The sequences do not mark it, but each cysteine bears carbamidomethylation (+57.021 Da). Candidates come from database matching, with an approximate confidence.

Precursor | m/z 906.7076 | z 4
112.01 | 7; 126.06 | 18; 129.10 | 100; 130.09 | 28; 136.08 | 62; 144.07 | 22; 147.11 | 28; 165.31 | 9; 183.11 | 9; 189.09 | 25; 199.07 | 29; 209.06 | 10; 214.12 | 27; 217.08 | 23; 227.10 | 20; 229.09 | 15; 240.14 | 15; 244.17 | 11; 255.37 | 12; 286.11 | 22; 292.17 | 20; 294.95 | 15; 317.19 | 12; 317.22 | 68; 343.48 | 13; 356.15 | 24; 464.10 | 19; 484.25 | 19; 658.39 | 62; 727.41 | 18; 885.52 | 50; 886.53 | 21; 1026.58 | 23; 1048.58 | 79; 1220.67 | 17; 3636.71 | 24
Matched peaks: 129.10 [y1-H2O], 130.09 [y1-NH3], 136.08 [imm. Y], 147.11 [y1], 214.12 [internal-VN], 229.09 [internal-NN], 292.17 [b2], 317.22 [y3], 658.39 [y6], 885.52 [y8], 1048.58 [y9], 1220.67 [y11]
Best match: YKYGYNAGEATHHAVDSAVNVGVTAYNINNIGIK, tentative, 60%; something unlisted, tentative, 40%
Measured neutral mass: 3622.801 Da

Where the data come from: Organism of origin: Homo sapiens. Digestion: trypsin. Peptide fragmentation: HCD.